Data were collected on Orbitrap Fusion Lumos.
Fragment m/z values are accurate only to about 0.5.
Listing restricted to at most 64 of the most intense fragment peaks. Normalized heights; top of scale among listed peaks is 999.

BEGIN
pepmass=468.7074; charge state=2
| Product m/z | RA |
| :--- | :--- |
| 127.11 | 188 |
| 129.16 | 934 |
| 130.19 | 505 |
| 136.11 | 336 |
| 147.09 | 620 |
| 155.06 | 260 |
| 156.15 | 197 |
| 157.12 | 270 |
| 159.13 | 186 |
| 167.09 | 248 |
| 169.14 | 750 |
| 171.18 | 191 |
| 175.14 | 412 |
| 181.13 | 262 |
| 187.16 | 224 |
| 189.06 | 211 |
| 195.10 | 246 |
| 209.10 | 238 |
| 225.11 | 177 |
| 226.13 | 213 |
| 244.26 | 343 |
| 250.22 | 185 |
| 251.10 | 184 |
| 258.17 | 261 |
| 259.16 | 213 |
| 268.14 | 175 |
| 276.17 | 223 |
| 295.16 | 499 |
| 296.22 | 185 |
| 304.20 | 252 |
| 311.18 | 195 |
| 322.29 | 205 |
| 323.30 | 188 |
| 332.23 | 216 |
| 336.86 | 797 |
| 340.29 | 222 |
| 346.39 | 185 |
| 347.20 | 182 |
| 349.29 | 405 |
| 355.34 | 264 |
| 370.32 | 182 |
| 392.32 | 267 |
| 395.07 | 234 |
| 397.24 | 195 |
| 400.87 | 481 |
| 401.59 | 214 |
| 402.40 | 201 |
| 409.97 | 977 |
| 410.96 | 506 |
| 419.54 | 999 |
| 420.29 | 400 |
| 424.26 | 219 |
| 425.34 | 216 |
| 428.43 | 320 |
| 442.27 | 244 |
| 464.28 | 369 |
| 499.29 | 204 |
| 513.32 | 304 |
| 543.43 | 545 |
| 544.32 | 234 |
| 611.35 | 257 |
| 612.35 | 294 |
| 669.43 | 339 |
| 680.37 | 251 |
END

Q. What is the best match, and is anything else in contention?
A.
- EPVAES[Phospho]PK 0.99

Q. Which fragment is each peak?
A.
129.16 → y1-H2O
147.09 → y1
209.10 → b2-H2O
226.13 → y2-H2O
244.26 → y2
397.24 → b4
419.54 → prec-H3PO4++
442.27 → y4-H3PO4
513.32 → y5-H3PO4
611.35 → y5
612.35 → y6-H3PO4